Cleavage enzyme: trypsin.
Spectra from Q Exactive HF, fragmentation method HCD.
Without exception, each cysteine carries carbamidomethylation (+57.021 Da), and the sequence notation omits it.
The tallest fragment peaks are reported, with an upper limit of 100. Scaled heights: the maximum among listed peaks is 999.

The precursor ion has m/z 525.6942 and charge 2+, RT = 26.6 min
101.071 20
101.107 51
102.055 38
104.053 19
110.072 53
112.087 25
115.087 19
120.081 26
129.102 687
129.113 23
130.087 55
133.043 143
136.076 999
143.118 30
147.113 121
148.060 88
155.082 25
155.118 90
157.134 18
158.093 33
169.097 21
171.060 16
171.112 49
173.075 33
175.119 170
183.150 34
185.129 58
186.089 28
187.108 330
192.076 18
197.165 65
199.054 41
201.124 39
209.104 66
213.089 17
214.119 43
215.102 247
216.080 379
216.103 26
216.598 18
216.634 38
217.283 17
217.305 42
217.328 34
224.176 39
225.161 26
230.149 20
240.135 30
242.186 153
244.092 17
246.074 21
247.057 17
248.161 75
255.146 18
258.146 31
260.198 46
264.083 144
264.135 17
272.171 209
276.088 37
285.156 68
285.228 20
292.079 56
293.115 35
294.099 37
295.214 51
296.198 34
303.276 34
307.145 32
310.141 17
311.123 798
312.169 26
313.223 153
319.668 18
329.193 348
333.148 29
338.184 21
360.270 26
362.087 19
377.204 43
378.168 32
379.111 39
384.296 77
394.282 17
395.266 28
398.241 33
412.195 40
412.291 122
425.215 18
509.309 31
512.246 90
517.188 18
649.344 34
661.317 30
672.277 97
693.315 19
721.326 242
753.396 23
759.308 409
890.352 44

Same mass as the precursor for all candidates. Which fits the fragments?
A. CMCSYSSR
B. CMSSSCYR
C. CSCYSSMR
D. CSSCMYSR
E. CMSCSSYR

Option E. Matched b and y ions stand at 5 for A, 7 for B, 2 for C, 3 for D and 9 for E.

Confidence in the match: almost certain, 99%
Peak identities:
104.053 → immonium M
112.087 → immonium R-NH3
129.113 → immonium R
133.043 → a1
136.076 → immonium Y
158.093 → y1-NH3
175.119 → y1
264.083 → a2
292.079 → b2
338.184 → y2
379.111 → b3
425.215 → y3
512.246 → y4
672.277 → y5
759.308 → y6
890.352 → y7